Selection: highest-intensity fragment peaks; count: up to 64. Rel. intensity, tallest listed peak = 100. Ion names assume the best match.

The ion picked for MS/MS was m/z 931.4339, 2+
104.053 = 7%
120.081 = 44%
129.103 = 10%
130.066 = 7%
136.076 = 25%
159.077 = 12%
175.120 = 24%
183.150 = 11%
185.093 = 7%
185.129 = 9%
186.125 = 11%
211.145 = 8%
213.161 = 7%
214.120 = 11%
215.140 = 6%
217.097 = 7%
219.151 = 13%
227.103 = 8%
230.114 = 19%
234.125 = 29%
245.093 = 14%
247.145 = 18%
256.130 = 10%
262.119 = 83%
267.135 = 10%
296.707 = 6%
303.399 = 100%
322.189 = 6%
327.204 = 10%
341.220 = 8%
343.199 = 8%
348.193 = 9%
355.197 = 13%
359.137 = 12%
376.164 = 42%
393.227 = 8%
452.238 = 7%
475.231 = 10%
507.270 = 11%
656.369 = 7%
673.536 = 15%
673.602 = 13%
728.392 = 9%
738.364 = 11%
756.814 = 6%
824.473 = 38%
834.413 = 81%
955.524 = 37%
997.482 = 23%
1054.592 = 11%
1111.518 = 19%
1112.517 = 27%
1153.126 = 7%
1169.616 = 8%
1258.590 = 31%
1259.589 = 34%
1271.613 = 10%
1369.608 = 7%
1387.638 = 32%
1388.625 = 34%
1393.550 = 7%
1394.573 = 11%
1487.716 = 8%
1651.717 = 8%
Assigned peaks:
y1 +R: 175.120
y2 +F: 322.189
y3 +A: 393.227
y4 +N: 507.270
y7 +PTE: 834.413
y8 +Y: 997.482
y9 +N: 1111.518
y10 +F: 1258.590
y11 +E: 1387.638
b2 +NF: 262.119
b3 +N: 376.164
b4 +V: 475.231
b2-NH3: 245.093
b3-NH3: 359.137
a2: 234.125
NV-CO internal: 186.125
NV internal: 214.120
imm F: 120.081
imm Y: 136.076
y10 iso1: 1259.589
Peptide call: NFNVEFNYPTENAFR
Conf.: 99%
Chemical formula: C85H116N22O26
Theoretical neutral mass: 1860.8431 Da
Bond coverage: 11 of 14
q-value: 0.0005
Source protein: Probable cytochrome P450 12a4, mitochondrial (Cyp12a4, Q9VE00)
Protein positions: 502-516
Order taken from the database: N1-F2, P9-E11

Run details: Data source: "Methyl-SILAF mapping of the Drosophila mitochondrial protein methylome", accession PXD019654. Species of origin: Drosophila melanogaster. Enzyme used for proteolysis: trypsin. Fragmentation mode: HCD.